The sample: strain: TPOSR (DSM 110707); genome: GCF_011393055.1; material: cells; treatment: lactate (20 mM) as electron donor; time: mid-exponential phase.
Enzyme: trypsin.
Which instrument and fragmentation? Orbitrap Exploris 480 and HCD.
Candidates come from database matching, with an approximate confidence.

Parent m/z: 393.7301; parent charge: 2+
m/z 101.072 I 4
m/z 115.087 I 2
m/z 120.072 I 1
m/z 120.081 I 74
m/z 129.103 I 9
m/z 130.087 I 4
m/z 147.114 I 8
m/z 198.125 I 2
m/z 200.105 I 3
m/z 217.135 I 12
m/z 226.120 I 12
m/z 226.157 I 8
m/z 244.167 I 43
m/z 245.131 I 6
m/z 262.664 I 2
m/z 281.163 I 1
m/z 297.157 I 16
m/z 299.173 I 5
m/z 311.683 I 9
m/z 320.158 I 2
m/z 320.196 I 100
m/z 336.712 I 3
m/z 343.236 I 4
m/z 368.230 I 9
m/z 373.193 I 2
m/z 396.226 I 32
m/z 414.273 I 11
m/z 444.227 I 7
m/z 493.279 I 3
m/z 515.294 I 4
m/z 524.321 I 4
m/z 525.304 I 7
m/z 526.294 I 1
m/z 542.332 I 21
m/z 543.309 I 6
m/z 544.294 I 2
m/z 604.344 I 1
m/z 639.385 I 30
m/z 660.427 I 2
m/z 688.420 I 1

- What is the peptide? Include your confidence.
  FPQAVPK
Confidence: near certain
Competing matches: none found

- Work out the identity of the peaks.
  Q immonium = 101.07, F immonium = 120.08, y1-H2O = 129.10, y1-NH3 = 130.09, y1 = 147.11, PQ-CO internal = 198.13, QA internal = 200.11, a2 = 217.14, PQ internal = 226.12, y2-H2O = 226.16, y2 = 244.17, b2 = 245.13, PQA internal = 297.16, QAV internal = 299.17, y6-NH3^2 = 311.68, y6^2 = 320.20, y3 = 343.24, b3 = 373.19, PQAV internal = 396.23, y4 = 414.27, b4 = 444.23, PQAVP internal = 493.28, y5-NH3 = 525.30, y5 = 542.33, y6 = 639.39

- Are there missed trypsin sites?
  No.

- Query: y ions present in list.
  y1, y2, y3, y4, y5 and y6.